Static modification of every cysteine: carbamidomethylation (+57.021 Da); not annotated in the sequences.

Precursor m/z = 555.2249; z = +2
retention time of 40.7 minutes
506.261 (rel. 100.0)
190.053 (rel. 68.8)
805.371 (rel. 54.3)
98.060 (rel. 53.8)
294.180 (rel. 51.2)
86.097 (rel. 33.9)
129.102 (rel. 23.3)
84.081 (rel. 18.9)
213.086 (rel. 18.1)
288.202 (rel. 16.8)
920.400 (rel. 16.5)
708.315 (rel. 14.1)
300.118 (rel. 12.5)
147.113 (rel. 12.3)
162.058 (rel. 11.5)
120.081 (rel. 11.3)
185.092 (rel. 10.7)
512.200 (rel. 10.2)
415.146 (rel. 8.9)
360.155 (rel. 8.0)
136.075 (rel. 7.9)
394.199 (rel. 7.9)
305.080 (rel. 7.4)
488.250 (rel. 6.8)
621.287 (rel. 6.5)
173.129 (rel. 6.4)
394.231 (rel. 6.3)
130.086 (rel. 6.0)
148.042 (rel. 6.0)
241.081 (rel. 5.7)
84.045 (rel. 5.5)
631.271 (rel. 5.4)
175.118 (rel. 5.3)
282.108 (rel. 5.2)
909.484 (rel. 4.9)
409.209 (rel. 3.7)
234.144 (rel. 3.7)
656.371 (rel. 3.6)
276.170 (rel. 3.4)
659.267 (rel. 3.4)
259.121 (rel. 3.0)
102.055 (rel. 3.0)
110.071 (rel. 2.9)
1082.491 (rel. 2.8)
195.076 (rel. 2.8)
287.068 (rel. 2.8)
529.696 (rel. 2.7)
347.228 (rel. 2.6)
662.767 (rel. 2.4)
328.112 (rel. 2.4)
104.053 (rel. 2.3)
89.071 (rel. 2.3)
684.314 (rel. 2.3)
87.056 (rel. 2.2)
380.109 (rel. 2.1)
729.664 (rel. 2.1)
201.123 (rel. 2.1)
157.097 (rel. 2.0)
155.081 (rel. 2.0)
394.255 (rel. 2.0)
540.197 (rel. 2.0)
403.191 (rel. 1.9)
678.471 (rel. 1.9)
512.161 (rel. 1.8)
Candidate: (ac)-M(ox)DPSDPDFK
Reliability: secure, 99%
Modified residues: acetylation on the N-terminus and oxidation on M1 | Formula: C47H68N10O19S | Monoisotopic mass: 1108.4383 Da | Intensity explained: 71% | Bond coverage: 8 of 8 | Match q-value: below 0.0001 | Residues whose order the peaks leave open: none
Assignments: 147.113: y(1); 294.180: y(2); 409.209: y(3); 506.261: y(4); 621.287: y(5); 708.315: y(6); 805.371: y(7); 403.191: y(7)^2; 920.400: y(8); 190.053: b(1); 305.080: b(2); 129.102: y(1)-H2O; 130.086: y(1)-NH3; 276.170: y(2)-H2O; 488.250: y(4)-H2O; 241.081: b(2)-CH4SO; 287.068: b(2)-H2O; 540.197: b(5)-CH4SO; 162.058: a(1); 157.097: int. PS-CO; 185.092: int. PS; 213.086: int. DP; 282.108: int. DPS-H2O; 300.118: int. DPS; 328.112: int. DPD; 360.155: int. PDF; 415.146: int. DPSD; 512.200: int. PSDPD; 659.267: int. PSDPDF; 84.081: immonium K-NH3; 104.053: immonium M; 120.081: immonium F

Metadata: Source species: Schistosoma mansoni. Experimental condition: material: esophageal fragment of adult worm; time: adult, 45 days after mouse infection. The protease here was trypsin. MS used: Q Exactive HF.